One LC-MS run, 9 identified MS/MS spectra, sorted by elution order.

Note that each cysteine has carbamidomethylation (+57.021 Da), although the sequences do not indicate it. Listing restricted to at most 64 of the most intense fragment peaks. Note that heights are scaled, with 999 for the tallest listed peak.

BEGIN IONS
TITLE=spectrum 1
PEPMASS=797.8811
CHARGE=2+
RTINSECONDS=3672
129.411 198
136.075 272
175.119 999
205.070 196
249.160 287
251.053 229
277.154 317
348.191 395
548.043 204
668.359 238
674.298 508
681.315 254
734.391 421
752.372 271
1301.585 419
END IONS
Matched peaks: y1 175.119 | y6 674.298 | b2 277.154 | b3 348.191 | y12-NH3 1301.585 | a2 249.160 | immonium Y 136.075
Peptide matches:
1. IYACVASRPGQCGR | 90%

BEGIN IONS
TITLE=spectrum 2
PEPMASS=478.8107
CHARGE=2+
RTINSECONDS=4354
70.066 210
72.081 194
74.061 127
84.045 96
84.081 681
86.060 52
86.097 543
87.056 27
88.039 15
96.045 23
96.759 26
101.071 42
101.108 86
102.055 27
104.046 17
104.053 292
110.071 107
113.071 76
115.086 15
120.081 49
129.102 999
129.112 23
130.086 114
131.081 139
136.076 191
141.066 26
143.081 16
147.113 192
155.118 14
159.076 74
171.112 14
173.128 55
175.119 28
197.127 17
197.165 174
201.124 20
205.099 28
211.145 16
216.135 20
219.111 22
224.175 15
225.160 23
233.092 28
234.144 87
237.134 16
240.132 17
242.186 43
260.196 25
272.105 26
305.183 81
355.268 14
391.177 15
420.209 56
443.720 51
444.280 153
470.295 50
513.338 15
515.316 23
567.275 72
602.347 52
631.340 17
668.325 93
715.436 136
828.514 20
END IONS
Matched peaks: y1 147.113 | y2 234.144 | y4 444.280 | y5 515.316 | y6 602.347 | y7 715.436 | y8 828.514 | b2 242.186 | b3 355.268 | b5 513.338 | y1-H2O 129.102 | y1-NH3 130.086 | y2-H2O 216.135 | b2-H2O 224.175 | b2-NH3 225.160 | a1 101.108 | precursor-NH3(2+) 470.295 | immonium P 70.066 | immonium K-NH3 84.081 | immonium L/I 86.097
Peptide matches:
1. KILSAPLSK | 99%
Probably co-isolated: GTMTFDGTK [z=2] - b2 159.076 | y3 305.183 | y4 420.209 | y5 567.275 | y6 668.325

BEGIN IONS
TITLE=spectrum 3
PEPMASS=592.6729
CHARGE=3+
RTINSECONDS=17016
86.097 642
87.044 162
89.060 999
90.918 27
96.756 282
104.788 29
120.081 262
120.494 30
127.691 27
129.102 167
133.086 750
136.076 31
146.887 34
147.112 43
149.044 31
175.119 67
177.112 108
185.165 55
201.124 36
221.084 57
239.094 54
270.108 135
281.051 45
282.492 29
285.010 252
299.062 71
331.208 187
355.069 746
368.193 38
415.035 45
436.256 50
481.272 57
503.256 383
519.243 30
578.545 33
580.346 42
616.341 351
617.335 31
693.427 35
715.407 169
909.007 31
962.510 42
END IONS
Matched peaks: y1 175.119 | y3 331.208 | y5 503.256 | y6 616.341 | y7 715.407 | b5 481.272 | b6 580.346 | b7 693.427 | int. GPD 270.108 | int. GPNV 368.193 | immonium L/I 86.097
Peptide matches:
1. IGPNVVIGPDVVIGDGVR | 90%

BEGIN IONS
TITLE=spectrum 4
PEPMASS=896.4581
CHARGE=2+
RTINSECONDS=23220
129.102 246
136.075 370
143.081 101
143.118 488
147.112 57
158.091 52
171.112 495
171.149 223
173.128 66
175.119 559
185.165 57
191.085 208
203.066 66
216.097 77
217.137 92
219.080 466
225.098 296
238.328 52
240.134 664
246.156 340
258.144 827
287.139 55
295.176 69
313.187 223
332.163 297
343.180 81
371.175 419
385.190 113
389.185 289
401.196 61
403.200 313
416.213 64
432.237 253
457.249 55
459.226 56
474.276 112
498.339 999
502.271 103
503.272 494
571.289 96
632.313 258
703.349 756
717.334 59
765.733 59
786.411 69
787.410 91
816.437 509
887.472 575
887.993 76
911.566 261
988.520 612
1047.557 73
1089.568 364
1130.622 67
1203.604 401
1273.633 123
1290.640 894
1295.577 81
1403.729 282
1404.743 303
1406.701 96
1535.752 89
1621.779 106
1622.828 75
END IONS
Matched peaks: y1 175.119 | y2 246.156 | y3 432.237 | y4 503.272 | y5 632.313 | y7 816.437 | y8 887.472 | y9 988.520 | y11 1203.604 | y12 1290.640 | y13 1403.729 | b2 171.112 | b3 258.144 | b4 389.185 | b5 502.271 | b7 703.349 | b11 1089.568 | y1-NH3 158.091 | b3-H2O 240.134 | b4-H2O 371.175 | b6-H2O 571.289 | a2 143.118 | a5 474.276 | int. SM-CO 191.085 | int. NT 216.097 | int. SM 219.080 | int. SML 332.163 | int. LSNT 416.213 | y13+i 1404.743
Peptide matches:
1. AVSMLSNTTAIAEAWAR | 99%

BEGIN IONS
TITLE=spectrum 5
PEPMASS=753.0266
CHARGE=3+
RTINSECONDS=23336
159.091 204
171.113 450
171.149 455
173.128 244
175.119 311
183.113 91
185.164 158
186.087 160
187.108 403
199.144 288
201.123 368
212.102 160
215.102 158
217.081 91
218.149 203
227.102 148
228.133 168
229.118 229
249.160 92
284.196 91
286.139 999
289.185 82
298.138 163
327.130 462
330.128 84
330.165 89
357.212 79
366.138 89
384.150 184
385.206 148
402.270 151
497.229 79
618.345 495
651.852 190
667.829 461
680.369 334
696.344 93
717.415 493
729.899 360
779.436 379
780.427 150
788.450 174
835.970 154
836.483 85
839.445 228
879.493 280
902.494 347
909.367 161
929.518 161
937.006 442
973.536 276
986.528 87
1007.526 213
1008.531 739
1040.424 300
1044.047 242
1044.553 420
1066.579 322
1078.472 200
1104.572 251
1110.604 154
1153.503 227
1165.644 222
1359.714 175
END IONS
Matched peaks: y2 218.149 | y3 289.185 | y4 402.270 | y6 618.345 | y7 717.415 | y8 788.450 | y9 902.494 | y10 973.536 | y11 1104.572 | b2 199.144 | b9 909.367 | b10 1040.424 | b11 1153.503 | y2-NH3 201.123 | a2 171.149 | int. SEL 330.165 | int. ELAA 385.206
Peptide matches:
1. VVYGGGCSEMLMANAVSELAAK | 99%

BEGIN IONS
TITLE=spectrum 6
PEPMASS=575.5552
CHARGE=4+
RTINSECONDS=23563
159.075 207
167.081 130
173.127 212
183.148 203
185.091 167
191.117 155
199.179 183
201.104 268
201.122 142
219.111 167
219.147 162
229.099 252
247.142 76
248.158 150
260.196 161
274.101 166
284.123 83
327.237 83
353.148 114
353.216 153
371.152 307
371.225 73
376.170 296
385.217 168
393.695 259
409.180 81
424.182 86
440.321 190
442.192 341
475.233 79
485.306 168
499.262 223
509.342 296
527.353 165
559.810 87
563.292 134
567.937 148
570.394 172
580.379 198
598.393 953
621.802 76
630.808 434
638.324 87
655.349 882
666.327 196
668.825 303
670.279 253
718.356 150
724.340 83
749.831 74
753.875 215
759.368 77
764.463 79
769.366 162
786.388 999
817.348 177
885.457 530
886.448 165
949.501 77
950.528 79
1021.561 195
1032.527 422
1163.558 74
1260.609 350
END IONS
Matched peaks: y2 248.158 | y3 385.217 | y4 499.262 | y6 655.349 | y7 786.388 | y7(2+) 393.695 | y8 885.457 | y9 1032.527 | y10 1163.558 | y11 1260.609 | y11(2+) 630.808 | y12(2+) 666.327 | y14(2+) 759.368 | y16(3+) 567.937 | b3 327.237 | b4 440.321 | b5 527.353 | b6 598.393 | b21(3+) 718.356 | y6-NH3 638.324 | y7-NH3 769.366 | y11-H2O(2+) 621.802 | b5-H2O 509.342 | b6-H2O 580.379 | b8-H2O 764.463 | b10-H2O 950.528 | b11-H2O 1021.561 | b12-H2O(2+) 559.810 | a6 570.394 | int. SA 159.075 | int. PS-H2O 167.081 | int. IS-CO 173.127 | int. PS 185.091 | int. PM-CO 201.104 | int. IS 201.122 | int. FV-CO 219.147 | int. PM 229.099 | int. FV 247.142 | int. SAD 274.101 | int. DAP 284.123 | int. PSAD 371.152 | int. VISA 371.225 | int. PMF 376.170 | int. PSADA 442.192 | int. PMFV 475.233
Peptide matches:
1. KVVISAPSADAPMFVMGVNHTK | 99%

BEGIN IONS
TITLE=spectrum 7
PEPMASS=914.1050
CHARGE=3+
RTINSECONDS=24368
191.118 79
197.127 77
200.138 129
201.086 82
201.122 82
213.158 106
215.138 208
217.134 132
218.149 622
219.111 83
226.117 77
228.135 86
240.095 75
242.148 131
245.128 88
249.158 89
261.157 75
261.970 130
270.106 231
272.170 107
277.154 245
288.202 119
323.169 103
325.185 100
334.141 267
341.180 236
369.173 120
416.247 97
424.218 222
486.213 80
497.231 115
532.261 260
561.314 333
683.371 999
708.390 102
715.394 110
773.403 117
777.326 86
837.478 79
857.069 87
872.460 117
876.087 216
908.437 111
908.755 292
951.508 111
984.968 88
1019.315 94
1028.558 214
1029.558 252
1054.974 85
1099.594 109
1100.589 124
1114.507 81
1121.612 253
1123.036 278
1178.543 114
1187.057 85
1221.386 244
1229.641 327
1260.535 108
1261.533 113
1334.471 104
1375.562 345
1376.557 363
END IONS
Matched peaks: y2 218.149 | y5 561.314 | y6 708.390 | y8 951.508 | y10 1121.612 | y12(2+) 683.371 | b3 270.106 | b4 369.173 | b5 497.231 | b11 1260.535 | b12 1375.562 | y2-H2O 200.138 | y2-NH3 201.122 | a4 341.180 | int. PVQ 325.185 | b11+i 1261.533 | b12+i 1376.557
Peptide matches:
1. DGPVQFEKDEDDPFGLDKFLTEAK | 90%

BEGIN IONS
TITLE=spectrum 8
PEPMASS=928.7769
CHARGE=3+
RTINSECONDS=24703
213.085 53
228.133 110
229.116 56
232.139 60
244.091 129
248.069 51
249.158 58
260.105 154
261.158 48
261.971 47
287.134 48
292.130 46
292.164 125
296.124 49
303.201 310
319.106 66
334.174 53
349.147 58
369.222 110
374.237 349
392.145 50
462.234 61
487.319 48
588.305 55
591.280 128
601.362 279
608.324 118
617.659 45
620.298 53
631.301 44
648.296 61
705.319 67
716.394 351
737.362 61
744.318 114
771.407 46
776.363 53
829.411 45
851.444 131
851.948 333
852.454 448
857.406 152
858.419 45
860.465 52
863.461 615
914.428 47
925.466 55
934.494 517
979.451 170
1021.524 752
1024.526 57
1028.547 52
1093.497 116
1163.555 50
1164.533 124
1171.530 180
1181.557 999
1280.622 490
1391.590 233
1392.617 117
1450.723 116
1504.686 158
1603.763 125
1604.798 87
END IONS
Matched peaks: y3 303.201 | y4 374.237 | y5 487.319 | y6 601.362 | y7 716.394 | y8 863.461 | y9 934.494 | y10 1021.524 | y11 1181.557 | y11(2+) 591.280 | y12 1280.622 | y14 1450.723 | b2 292.164 | b6 744.318 | b7 857.406 | b8 914.428 | b11 1171.530 | b13 1391.590 | b14 1504.686 | b15 1603.763 | y11-H2O 1163.555 | y11-NH3 1164.533 | int. NL 228.133 | int. GEG 244.091 | int. CS 248.069 | int. VC 260.105 | int. GAY 292.130 | int. CSA 319.106 | int. YIG 334.174 | int. GAYG 349.147
Peptide matches:
1. YKDSSYIGEGAYGIVCSAFDNLAGVK | 99%

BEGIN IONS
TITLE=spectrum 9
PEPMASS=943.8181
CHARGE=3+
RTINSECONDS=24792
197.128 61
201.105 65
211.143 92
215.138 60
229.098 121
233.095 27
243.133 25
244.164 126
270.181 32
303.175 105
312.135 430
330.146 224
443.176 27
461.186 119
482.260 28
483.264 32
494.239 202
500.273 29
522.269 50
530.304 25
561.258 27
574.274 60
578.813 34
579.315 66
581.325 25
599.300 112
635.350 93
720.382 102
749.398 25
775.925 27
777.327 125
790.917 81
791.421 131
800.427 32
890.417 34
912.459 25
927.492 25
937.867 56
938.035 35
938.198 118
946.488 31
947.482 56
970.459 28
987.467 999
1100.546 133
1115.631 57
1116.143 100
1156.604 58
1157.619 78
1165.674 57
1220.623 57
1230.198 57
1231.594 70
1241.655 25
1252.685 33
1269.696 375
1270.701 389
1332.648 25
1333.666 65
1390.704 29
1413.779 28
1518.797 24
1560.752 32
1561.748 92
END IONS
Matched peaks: y2 303.175 | y4 561.258 | y6 777.327 | y7 890.417 | y8 987.467 | y8(2+) 494.239 | y9 1100.546 | y10 1231.594 | y11 1332.648 | y13 1560.752 | b6 720.382 | b8 946.488 | b9(2+) 522.269 | b10 1156.604 | b10(2+) 578.813 | b11 1269.696 | b11(2+) 635.350 | b13(2+) 749.398 | y8-NH3 970.459 | b14-H2O(2+) 790.917 | int. PV 197.128 | int. PM-CO 201.105 | int. PL 211.143 | int. PM 229.098 | int. MT 233.095 | int. PMT-H2O 312.135 | int. PMT 330.146 | int. PMTM 461.186 | int. PMTMI 574.274 | b14-H2O(2+)+i 791.421 | b11+i 1270.701
Peptide matches:
1. CPVLLHPEPLLPMTMIPLSEEEQR | 99%

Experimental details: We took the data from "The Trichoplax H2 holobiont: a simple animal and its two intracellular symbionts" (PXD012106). Taxon: Trichoplax sp. H2. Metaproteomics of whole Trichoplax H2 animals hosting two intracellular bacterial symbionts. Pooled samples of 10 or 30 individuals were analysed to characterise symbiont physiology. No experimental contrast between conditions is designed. Experimental condition: material: whole animals. Digestion was done with trypsin. For these measurements the instrument was Q Exactive and fragmentation was done by HCD.